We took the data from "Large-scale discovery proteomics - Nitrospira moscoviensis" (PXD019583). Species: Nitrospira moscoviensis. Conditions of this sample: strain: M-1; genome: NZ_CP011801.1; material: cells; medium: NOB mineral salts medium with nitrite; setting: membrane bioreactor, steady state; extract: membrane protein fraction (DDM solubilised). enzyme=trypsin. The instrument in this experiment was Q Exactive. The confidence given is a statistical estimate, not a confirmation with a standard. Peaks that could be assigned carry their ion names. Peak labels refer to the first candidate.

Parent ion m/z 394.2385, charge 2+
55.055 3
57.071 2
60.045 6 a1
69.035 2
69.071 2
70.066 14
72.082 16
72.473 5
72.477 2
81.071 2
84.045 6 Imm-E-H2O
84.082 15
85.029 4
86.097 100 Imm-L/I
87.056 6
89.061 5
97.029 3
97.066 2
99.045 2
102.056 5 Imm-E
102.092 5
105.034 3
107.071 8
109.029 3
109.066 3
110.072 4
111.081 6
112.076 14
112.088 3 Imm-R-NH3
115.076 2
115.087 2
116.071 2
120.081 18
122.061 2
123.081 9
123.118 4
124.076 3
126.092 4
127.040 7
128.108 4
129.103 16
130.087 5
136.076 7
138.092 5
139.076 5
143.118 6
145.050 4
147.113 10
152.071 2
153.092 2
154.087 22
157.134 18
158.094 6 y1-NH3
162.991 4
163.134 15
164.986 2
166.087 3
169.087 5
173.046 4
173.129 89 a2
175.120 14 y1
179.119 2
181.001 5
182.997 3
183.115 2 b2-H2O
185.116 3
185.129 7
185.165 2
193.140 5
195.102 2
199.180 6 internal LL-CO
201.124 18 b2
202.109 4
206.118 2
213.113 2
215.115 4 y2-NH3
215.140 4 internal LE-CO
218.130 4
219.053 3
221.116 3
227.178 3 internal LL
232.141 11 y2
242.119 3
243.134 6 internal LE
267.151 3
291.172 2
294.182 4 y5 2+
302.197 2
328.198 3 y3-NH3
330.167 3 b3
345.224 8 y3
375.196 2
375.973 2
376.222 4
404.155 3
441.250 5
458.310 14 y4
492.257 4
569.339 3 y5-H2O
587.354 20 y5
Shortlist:
* SLELLGR	0.98
Elemental formula: C34H62N10O11 | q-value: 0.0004 | Protein's organism: Nitrospira moscoviensis | Order taken from the database: S1-L2